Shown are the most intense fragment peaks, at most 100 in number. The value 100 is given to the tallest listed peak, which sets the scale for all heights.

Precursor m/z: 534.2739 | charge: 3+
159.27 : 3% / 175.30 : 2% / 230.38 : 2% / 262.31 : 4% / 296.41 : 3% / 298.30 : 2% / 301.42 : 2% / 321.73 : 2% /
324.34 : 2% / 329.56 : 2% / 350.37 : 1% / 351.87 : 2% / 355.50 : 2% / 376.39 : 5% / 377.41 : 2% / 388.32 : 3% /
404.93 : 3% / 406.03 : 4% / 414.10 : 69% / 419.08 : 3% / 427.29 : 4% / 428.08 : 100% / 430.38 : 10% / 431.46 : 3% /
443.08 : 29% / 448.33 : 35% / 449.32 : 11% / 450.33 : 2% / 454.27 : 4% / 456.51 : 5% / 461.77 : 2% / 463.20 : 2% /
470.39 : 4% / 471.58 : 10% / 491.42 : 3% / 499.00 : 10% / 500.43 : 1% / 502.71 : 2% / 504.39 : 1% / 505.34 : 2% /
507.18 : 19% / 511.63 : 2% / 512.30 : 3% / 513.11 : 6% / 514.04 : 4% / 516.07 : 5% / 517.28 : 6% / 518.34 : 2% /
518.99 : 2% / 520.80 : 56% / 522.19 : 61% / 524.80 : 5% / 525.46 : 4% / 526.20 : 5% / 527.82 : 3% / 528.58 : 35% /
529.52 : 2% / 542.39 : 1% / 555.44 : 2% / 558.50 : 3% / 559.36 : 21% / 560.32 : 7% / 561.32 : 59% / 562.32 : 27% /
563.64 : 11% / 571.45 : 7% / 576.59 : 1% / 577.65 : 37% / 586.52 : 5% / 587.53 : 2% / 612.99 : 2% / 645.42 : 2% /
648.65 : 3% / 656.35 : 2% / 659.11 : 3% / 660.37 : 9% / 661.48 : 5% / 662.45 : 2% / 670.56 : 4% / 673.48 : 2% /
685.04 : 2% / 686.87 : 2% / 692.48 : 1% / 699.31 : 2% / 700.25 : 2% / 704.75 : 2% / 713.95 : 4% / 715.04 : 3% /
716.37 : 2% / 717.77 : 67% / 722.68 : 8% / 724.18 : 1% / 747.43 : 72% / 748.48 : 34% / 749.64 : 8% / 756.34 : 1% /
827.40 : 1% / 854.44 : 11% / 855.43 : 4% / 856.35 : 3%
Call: [TMT6plex]-AEETGHWLWSR
P(correct): 0.99
Modified residues: a TMT 6/10/11-plex tag on the N-terminus
Elemental formula: C70[13C]4H106N19[15N]O20
Mass error: +0.1 ppm
Share of listed intensity explained: 62%
Neutral mass: 1599.800 Da
Order taken from the database: A1-E2, W9-S10
Interpreted peaks:
448.33 → y3
561.32 → y4
747.43 → y5
443.08 → y6(2+)
471.58 → y7(2+)
522.19 → y8(2+)
430.38 → b2
559.36 → b3
660.37 → b4
854.44 → b6
428.08 → b6(2+)
520.80 → b7(2+)
577.65 → b8(2+)
713.95 → b10(2+)
528.58 → precursor-18(3+)
431.46 → b2 M+1
449.32 → y3 M+1
560.32 → b3 M+1
562.32 → y4 M+1
748.48 → y5 M+1
855.43 → b6 M+1

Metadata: The sample derives from Mus musculus. Proteins were proteolysed with trypsin. Recorded with CID fragmentation (instrument: Orbitrap Fusion). Fragment tolerance: 0.5 m/z.